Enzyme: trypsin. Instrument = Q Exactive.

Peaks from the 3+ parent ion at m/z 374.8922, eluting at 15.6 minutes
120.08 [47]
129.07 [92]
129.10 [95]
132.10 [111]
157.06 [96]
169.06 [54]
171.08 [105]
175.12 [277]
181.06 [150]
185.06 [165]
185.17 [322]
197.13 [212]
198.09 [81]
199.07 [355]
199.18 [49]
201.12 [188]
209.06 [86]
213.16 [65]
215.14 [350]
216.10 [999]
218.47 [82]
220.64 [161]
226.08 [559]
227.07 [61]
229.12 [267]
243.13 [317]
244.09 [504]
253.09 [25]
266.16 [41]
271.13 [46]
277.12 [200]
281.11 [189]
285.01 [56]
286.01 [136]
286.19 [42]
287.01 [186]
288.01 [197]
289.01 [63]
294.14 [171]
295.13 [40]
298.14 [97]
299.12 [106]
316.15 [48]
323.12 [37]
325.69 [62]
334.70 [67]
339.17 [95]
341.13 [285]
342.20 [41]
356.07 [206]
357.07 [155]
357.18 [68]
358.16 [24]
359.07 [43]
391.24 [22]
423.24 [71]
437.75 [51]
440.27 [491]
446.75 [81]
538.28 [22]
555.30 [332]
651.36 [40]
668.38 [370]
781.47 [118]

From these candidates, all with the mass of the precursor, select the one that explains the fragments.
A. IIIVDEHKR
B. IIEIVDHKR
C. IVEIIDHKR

Result: C, IVEIIDHKR.

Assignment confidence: confident
Fragment matches: 175.12 y1; 185.17 a2; 213.16 b2; 220.64 y3^2; 286.19 y2-NH3; 325.69 y5-H2O^2; 334.70 y5^2; 342.20 b3; 391.24 y6^2; 423.24 y3-NH3; 440.27 y3; 446.75 y7-H2O^2; 538.28 y4-NH3; 555.30 y4; 668.38 y5; 781.47 y6